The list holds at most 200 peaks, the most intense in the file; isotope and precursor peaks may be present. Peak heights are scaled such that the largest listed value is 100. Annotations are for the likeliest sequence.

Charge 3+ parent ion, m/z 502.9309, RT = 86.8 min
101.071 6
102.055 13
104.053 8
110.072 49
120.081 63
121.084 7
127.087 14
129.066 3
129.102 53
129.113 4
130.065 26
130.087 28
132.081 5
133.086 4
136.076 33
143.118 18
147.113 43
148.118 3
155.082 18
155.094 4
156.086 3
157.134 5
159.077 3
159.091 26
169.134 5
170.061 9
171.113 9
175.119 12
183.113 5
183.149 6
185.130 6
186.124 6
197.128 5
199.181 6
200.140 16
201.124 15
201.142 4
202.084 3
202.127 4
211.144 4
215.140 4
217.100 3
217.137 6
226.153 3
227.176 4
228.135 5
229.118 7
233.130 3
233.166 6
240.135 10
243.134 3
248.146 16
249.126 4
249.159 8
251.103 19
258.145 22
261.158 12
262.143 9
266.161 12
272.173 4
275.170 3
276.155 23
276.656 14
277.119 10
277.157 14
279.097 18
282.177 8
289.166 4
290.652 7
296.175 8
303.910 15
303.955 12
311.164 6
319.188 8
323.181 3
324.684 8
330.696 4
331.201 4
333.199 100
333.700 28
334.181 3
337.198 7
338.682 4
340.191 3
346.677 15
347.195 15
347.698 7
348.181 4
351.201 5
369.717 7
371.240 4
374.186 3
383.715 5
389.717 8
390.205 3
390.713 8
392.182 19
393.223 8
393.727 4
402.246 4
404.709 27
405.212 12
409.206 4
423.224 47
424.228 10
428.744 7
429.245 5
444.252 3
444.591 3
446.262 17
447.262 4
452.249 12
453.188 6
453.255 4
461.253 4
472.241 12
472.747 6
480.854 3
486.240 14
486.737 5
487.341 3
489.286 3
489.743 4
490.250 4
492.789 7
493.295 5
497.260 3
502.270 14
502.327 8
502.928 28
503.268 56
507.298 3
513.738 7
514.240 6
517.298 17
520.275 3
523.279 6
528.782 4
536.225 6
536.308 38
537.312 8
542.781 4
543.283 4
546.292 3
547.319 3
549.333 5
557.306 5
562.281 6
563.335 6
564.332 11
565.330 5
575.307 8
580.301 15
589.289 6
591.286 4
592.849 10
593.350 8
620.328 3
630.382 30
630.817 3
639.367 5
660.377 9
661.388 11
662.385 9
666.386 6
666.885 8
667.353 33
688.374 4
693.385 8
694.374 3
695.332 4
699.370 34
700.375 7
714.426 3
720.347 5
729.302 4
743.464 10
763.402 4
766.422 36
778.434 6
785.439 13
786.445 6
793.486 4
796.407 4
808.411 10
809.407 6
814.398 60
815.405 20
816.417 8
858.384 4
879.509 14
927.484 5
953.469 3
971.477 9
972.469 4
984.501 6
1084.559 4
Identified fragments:
  147.113 y1
  276.155 y2
  423.224 y3
  536.308 y4
  699.370 y5
  814.398 y6
  927.484 y7
  984.501 y8
  266.161 b2
  337.198 b3
  523.279 b4
  262.143 b4^2
  580.301 b5
  290.652 b5^2
  693.385 b6
  347.195 b6^2
  808.411 b7
  404.709 b7^2
  971.477 b8
  486.240 b8^2
  1084.559 b9
  542.781 b9^2
  129.102 y1-H2O
  130.087 y1-NH3
  258.145 y2-H2O
  405.212 y3-H2O
  319.188 b3-H2O
  338.682 b6-NH3^2
  953.469 b8-H2O
  502.928 prec^3
  143.118 int. GL-CO
  171.113 int. GL
  200.140 int. KA
  201.124 int. LD-CO
  229.118 int. LD
  233.166 int. LF-CO
  249.126 int. FE-CO
  249.159 int. YL-CO
  251.103 int. DY-CO
  261.158 int. LF
  277.119 int. FE
  277.157 int. YL
  279.097 int. DY
  390.205 int. LFE
  392.182 int. LDY
  102.055 imm(E)
  110.072 imm(H)
  120.081 imm(F)
  136.076 imm(Y)
  159.091 imm(W)
  121.084 imm(F) M+1
  148.118 y1 M+1
  201.142 int. KA M+1
  202.127 int. LD-CO M+1
  347.698 b6^2 M+1
  424.228 y3 M+1
  486.737 b8^2 M+1
  537.312 y4 M+1
  543.283 b9^2 M+1
  700.375 y5 M+1
  809.407 b7 M+1
  815.405 y6 M+1
Leading candidate: HKAWGLDYLFEK, high
Elemental formula: C73H103N17O18
Theoretical neutral mass: 1505.7667 Da
Explained intensity: 48%
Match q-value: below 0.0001
From protein: Thiopurine S-methyltransferase (Tpmt, O55060)
Residues: 222-233
Species: Mus musculus

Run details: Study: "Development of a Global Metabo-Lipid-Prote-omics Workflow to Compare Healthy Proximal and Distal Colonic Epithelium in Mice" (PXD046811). The sample derives from Mus musculus. Recorded for this sample: genotype: wild type; health: healthy. Digested with trypsin. MS2 spectra: HCD, acquired on Q Exactive HF-X.